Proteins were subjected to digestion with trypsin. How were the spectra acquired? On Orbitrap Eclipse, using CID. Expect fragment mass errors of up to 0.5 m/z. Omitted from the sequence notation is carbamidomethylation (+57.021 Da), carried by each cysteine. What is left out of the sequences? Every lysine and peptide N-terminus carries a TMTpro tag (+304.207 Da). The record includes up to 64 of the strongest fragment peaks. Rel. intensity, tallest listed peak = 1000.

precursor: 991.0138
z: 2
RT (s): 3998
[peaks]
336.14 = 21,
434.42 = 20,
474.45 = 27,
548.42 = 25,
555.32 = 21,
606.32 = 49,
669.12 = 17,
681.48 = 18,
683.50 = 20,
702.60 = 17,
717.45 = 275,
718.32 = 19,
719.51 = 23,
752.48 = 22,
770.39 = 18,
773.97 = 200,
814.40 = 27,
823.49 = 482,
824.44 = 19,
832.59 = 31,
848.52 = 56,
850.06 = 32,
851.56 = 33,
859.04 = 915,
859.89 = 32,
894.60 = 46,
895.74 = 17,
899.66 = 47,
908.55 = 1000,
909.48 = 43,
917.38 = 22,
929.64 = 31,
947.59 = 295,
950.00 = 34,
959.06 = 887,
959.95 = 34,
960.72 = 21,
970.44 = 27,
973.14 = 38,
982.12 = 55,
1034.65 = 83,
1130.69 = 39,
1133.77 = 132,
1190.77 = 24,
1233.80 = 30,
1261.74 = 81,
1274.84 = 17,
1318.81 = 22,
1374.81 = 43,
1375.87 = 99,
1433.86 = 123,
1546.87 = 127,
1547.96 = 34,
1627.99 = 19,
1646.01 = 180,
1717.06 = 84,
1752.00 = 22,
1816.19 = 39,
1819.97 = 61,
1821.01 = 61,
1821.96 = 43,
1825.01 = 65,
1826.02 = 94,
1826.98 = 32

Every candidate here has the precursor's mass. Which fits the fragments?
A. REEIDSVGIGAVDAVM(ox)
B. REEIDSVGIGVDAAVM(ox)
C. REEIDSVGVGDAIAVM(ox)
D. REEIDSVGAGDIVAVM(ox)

REEIDSVGAGDIVAVM(ox), candidate D. Matching b and y ions: 14 for A, 14 for B, 14 for C and 21 for D.

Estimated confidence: 99%
Peak labels: y3 at 336.14; y5 at 548.42; y9 at 848.52; b3 at 719.51; b4 at 832.59; b7 at 1133.77; b8 at 1190.77; b9 at 1261.74; b10 at 1318.81; b11 at 1433.86; b11^2 at 717.45; b12 at 1546.87; b12^2 at 773.97; b13 at 1646.01; b13^2 at 823.49; b14 at 1717.06; b14^2 at 859.04; b15 at 1816.19; b15^2 at 908.55; b13-H2O at 1627.99; a9 at 1233.80; y10 or b5 at 947.59; b6 or y11 at 1034.65; p-H2O^2 at 982.12; b12 iso1 at 1547.96